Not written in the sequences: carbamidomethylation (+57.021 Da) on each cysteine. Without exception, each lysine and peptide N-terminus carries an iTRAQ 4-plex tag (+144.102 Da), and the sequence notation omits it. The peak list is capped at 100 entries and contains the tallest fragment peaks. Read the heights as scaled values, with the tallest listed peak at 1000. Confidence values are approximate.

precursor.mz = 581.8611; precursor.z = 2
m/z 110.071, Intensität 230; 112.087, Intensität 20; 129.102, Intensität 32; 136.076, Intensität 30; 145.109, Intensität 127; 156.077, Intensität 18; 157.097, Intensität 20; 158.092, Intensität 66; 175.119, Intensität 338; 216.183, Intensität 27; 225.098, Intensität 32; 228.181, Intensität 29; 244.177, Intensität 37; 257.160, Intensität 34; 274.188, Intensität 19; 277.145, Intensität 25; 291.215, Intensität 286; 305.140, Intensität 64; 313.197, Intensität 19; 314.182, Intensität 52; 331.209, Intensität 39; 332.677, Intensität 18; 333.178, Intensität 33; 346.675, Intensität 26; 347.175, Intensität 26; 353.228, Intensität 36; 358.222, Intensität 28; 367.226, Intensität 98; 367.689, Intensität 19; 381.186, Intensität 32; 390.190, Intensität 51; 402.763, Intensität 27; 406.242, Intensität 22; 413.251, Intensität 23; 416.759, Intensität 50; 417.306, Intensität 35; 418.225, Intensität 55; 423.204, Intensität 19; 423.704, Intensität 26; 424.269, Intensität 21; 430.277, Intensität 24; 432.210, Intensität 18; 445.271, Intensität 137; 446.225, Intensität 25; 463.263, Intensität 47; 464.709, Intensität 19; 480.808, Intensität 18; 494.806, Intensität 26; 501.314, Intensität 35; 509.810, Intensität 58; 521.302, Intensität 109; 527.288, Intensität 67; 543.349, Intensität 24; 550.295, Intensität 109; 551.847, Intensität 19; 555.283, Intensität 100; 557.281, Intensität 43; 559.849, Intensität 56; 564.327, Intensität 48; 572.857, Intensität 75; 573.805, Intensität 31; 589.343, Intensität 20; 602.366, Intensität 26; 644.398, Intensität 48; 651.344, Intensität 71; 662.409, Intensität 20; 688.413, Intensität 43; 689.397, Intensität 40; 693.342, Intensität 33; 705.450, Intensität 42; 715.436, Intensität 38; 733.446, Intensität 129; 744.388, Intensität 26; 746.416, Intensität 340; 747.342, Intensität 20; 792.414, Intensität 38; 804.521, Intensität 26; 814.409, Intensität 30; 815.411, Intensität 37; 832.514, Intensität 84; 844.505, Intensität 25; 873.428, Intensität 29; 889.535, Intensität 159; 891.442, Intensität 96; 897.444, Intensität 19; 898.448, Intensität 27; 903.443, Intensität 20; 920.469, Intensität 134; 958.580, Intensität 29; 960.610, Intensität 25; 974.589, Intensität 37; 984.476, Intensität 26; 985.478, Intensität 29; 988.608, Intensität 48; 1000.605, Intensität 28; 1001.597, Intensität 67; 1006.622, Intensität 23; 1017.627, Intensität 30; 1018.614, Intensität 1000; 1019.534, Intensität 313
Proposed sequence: KGSTAVGVR
Posterior probability: 0.99
Other candidates: nothing close
Elemental formula: C44[13C]6H91N15[15N]2O14
Precursor error: +0.3 ppm
Matched intensity: 35%
Protein match: Proteasome subunit alpha type-7 (Psma7, Q9Z2U0)
Position in protein: 28-36
Observed mass: 1161.708 Da
Order not shown by the fragments: none
Fragment ions: 112.087 Imm-R-NH3, 145.109 whole tag, 158.092 y1-NH3, 175.119 y1, 257.160 y2-NH3, 274.188 y2, 313.197 y3-H2O, 314.182 y3-NH3, 331.209 y3, 358.222 b5-H2O++, 367.226 b5++, 413.251 y4-NH3, 416.759 b6++, 417.306 b1, 430.277 y4, 445.271 b7++, 494.806 b8++, 501.314 y5, 543.349 b3-H2O, 572.857 p-H2O++, 602.366 y6, 644.398 b4-H2O, 662.409 b4, 689.397 y7, 705.450 a5, 715.436 b5-H2O, 733.446 b5, 746.416 y8, 804.521 a6, 832.514 b6, 889.535 b7, 960.610 a8, 988.608 b8

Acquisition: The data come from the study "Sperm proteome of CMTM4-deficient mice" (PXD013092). The origin of the sample is Mus musculus. The protease here was trypsin. The experiment used Q Exactive as its mass spectrometer.